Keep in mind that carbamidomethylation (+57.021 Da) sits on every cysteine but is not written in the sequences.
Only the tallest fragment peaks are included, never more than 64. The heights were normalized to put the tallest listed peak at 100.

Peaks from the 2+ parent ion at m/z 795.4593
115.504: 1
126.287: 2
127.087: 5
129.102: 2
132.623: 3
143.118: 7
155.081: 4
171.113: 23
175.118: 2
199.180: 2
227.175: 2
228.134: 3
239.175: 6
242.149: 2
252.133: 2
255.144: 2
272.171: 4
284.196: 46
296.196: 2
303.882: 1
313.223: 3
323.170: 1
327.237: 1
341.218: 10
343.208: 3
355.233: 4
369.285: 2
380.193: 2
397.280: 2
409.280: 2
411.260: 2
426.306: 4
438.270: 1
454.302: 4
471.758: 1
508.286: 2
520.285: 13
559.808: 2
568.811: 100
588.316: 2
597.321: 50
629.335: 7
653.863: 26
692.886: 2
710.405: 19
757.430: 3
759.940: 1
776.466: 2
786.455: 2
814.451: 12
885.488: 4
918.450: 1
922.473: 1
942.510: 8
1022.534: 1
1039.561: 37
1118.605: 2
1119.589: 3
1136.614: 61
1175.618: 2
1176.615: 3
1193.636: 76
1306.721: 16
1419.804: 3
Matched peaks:
- y1, 175.12
- y2, 272.17
- y3, 343.21
- y6, 629.34
- y7, 757.43
- y8, 814.45
- y9, 885.49
- y10, 942.51
- y10^2, 471.76
- y11, 1039.56
- y11^2, 520.29
- y12, 1136.61
- y12^2, 568.81
- y13, 1193.64
- y13^2, 597.32
- y14, 1306.72
- y14^2, 653.86
- y15, 1419.80
- y15^2, 710.41
- y16^2, 759.94
- b2, 171.11
- b3, 284.20
- b4, 397.28
- b5, 454.30
- b9, 776.47
- y2-NH3, 255.14
- y11-NH3, 1022.53
- y12-H2O, 1118.61
- y12-NH3, 1119.59
- y12-H2O^2, 559.81
- y13-H2O, 1175.62
- y13-NH3, 1176.62
- y13-H2O^2, 588.32
- a2, 143.12
- a4, 369.29
- a5, 426.31
- precursor-H2O^2, 786.46
- internal-GP-CO, 127.09
- internal-GP, 155.08
- internal-LL-CO, 199.18
- internal-LL, 227.18
- internal-GPP, 252.13
- internal-PPGA, 323.17
- internal-PPGAG, 380.19
- internal-PPGAGK, 508.29
Suggested sequence: AVLLGPPGAGKGTQAPR
Match confidence: high
Modifications: none
Elemental formula: C70H120N22O20
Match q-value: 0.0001
Source protein: Adenylate kinase 2, mitochondrial (AK2, P54819)
Species: Homo sapiens

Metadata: The sample was prepared from Homo sapiens. Sample conditions: material: right atrium biopsy; clinical group: mitral valve regurgitation; fraction: 4. The protein sample was treated with trypsin for digestion. Precursors were fragmented using HCD; instrument: Q Exactive.